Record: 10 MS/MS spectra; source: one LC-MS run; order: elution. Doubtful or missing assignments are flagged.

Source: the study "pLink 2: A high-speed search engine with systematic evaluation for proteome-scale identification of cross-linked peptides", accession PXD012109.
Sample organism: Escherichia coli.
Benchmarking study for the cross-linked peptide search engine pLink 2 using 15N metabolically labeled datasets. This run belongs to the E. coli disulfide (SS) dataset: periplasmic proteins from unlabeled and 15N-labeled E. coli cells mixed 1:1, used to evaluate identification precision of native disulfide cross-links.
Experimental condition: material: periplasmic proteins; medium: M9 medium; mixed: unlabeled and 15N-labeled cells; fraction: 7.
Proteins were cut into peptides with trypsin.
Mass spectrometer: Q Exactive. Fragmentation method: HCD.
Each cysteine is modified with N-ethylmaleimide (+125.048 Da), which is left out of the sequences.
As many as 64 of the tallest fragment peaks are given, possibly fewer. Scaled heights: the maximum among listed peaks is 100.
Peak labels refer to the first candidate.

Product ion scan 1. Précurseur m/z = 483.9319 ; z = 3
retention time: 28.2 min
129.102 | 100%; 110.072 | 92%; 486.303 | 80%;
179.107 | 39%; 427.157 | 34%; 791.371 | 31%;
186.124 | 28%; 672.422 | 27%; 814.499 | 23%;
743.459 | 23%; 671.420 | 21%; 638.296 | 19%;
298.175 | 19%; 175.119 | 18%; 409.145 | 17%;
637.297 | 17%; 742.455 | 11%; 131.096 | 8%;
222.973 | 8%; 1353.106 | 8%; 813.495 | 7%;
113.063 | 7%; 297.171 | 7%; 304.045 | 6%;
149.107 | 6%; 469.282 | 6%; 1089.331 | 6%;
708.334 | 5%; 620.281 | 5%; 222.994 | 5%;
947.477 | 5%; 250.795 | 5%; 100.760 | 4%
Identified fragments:
ion	m/z
y(1) +R	175.12
y(4) +PLT	486.30
y(6) +GK	671.42
y(7) +A	742.46
y(8) +A	813.50
b(4)	427.16
b(6) +PL	637.30
b(7) +A	708.33
y(3)-18^2	186.12
y(4)-17	469.28
b(4)-18	409.15
int(SPL)	298.18
Imm-H	110.07
Call: HSDSPLAAGKPLTR - fairly high
Modified residues: none
Precursor mass error: +0.2 ppm
Cleavages seen: 6 of 13

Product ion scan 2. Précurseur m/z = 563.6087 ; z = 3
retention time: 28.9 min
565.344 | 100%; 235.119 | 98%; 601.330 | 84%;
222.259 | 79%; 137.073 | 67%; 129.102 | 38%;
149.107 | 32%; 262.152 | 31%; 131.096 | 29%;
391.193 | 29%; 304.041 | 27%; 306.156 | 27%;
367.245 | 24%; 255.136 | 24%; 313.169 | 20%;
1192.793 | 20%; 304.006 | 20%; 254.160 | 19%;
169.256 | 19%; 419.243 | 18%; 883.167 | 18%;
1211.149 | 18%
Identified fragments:
ion	m/z
y(2) +SR	262.15
y(3) +E	391.19
y(5) +PI	601.33
b(2) +RP	254.16
b(3) +L	367.25
b(5) +PT	565.34
Call: RPLPTM[Oxidation]DNM[Oxidation]PIESR - fairly high
Modified residues: oxidation on M6 and oxidation on M9
Precursor mass error: +1.2 ppm
Cleavages seen: 6 of 13

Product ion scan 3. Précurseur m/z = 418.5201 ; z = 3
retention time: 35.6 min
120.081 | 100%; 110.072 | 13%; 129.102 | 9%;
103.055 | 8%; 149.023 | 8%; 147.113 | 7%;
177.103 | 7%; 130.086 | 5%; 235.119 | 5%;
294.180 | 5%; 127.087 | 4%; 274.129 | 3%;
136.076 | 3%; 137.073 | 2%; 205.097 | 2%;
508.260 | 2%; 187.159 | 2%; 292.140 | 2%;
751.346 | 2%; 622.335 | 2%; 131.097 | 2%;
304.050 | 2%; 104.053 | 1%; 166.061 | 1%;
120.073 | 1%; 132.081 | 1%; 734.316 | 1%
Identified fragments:
ion	m/z
y(1) +K	147.11
y(2) +F	294.18
b(2) +FG	205.10
y(1)-18	129.10
y(1)-17	130.09
y(4)-64	508.26
y(6)-64	751.35
a(2)	177.10
int(PH)	235.12
int(GPH)	292.14
Imm-M	104.05
Imm-H	110.07
Imm-F	120.08
Call: FGPHQDM[Oxidation]MFK - low; else FGPHQDMM[Oxidation]FK - very low
Positional isomers that this scan does not fully resolve.

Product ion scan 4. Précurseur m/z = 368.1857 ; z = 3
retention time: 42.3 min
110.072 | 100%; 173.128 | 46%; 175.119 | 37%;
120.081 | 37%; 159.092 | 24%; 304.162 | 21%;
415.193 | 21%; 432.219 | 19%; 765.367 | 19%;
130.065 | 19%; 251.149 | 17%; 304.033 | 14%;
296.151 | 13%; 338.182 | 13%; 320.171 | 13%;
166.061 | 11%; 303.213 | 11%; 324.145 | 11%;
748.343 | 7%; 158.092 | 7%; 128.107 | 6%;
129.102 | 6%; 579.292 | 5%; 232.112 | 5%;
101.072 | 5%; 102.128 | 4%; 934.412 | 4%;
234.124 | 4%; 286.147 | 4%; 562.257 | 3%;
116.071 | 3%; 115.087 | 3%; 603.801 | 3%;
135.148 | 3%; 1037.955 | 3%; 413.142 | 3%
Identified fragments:
ion	m/z
y(1) +R	175.12
y(2) +E	304.16
y(3) +Q	432.22
y(4) +F	579.29
y(5) +W	765.37
b(3) +SIH	338.18
y(1)-17	158.09
y(3)-17	415.19
y(4)-17	562.26
y(5)-17	748.34
b(3)-18	320.17
a(2)	173.13
int(IH)	251.15
int(HW-28)	296.15
int(HW)	324.15
Imm-Q	101.07
Imm-H	110.07
Imm-F	120.08
Imm-W	159.09
Call: SIHWFQER - fairly high
Modified residues: none
Precursor mass error: -0.3 ppm
Cleavages seen: 5 of 7

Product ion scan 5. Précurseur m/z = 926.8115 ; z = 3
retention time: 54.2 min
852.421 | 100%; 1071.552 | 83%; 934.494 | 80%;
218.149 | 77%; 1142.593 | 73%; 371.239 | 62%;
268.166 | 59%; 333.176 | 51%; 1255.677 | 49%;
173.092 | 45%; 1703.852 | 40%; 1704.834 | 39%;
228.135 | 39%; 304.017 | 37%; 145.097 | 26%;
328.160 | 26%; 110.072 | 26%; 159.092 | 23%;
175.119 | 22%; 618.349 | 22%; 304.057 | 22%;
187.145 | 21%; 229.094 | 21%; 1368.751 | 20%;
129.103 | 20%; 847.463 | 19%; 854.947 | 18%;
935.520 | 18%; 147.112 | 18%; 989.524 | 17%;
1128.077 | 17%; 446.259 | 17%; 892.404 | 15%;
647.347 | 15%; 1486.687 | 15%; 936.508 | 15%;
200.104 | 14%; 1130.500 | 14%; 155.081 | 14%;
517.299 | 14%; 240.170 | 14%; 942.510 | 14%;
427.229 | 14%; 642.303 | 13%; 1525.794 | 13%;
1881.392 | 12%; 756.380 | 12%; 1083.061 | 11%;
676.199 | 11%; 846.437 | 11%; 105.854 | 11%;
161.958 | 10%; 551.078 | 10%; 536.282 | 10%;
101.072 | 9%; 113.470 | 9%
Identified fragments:
ion	m/z
y(1) +K	147.11
y(2) +A	218.15
y(3) +D	333.18
y(4) +L	446.26
b(14)	1703.85
b(14)^2	852.42
y(1)-18	129.10
Imm-Q	101.07
Imm-W	159.09
Call: ESVLKEYPQMAQWLQPVFASLDAK - very low

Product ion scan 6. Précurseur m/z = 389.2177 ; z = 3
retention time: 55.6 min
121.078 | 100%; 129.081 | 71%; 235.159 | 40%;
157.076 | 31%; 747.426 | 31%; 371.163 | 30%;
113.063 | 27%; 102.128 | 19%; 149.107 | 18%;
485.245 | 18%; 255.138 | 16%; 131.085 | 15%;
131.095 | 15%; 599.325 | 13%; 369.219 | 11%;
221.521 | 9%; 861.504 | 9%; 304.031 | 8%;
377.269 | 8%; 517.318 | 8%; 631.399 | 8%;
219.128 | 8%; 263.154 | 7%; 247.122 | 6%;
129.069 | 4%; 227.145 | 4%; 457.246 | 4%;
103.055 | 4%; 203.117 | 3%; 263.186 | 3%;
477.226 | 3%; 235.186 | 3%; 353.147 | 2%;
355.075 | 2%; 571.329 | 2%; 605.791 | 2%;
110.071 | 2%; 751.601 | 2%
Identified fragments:
ion	m/z
y(4)	571.33
b(4)	369.22
Call: GLTPPELWPR - very low

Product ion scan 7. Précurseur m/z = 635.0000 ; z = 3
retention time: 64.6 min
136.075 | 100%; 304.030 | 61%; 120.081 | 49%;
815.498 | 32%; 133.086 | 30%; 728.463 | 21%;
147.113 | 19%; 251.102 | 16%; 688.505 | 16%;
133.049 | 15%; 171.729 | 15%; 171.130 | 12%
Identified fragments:
ion	m/z
y(1) +K	147.11
y(7)	728.46
y(8) +S	815.50
a(2)	251.10
Imm-F	120.08
Imm-Y	136.08
Call: YDFSTPYTISGIQALVK - low

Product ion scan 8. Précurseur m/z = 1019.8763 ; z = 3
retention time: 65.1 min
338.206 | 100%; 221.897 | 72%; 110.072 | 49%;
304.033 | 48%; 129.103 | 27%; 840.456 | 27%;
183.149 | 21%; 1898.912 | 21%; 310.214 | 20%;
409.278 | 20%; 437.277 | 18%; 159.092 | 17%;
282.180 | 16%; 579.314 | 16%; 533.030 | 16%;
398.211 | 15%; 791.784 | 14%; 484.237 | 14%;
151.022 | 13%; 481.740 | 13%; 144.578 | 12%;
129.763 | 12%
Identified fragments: -
Call: not identified

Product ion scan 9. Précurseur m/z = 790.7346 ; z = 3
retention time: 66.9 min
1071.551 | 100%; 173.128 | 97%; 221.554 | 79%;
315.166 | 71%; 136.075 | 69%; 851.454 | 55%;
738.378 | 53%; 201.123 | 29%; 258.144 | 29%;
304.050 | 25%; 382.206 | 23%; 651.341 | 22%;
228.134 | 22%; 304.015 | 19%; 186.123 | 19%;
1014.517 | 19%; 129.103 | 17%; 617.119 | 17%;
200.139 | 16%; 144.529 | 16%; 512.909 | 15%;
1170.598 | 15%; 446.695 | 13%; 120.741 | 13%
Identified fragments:
ion	m/z
y(5)	651.34
y(6) +S	738.38
y(7) +L	851.45
y(8) +Y	1014.52
y(9) +G	1071.55
y(10) +V	1170.60
b(2) +SI	201.12
b(3) +N	315.17
y(1)-18	129.10
y(2)-17	258.14
a(2)	173.13
int(IN-28)	200.14
int(IN)	228.13
int(PGLN)	382.21
Imm-Y	136.08
Call: SINLMEMPGLNVGYLSYNVQK - fairly high
Modified residues: none
Precursor mass error: +2.5 ppm
Cleavages seen: 8 of 20

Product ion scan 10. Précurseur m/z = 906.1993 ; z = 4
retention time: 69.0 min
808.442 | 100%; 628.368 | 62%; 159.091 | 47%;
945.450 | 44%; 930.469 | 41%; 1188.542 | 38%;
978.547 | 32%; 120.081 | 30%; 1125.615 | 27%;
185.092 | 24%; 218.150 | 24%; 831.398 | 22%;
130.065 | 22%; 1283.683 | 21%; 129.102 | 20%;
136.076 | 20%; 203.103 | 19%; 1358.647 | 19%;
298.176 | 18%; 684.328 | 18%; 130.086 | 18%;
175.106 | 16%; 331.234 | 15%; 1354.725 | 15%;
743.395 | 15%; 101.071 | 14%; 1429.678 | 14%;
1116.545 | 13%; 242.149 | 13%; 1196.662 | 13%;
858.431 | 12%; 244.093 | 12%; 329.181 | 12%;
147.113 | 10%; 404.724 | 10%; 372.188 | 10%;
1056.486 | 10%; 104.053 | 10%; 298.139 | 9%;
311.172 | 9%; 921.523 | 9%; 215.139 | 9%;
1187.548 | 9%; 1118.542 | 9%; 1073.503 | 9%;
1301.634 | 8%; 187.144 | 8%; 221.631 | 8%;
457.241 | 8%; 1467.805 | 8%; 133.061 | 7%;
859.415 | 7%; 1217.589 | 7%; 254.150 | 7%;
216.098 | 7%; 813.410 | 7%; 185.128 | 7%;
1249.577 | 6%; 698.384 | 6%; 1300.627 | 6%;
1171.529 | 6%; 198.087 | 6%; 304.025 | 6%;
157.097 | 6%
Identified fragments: -
Call: none found
Seems to contain ions of: KQDPSGAFVWTTYAALQSLQAGLNQSDDPAEIAK/4 at m/z 905.95, with y(1) 147.11, y(2) 218.15, y(3) 331.23, b(3) 372.19, y(6) 628.37, b(7) 684.33, y(7) 743.40, b(8) 831.40, b(9) 930.47, y(9) 945.45, b(10) 1116.55, y(11) 1187.55, b(11) 1217.59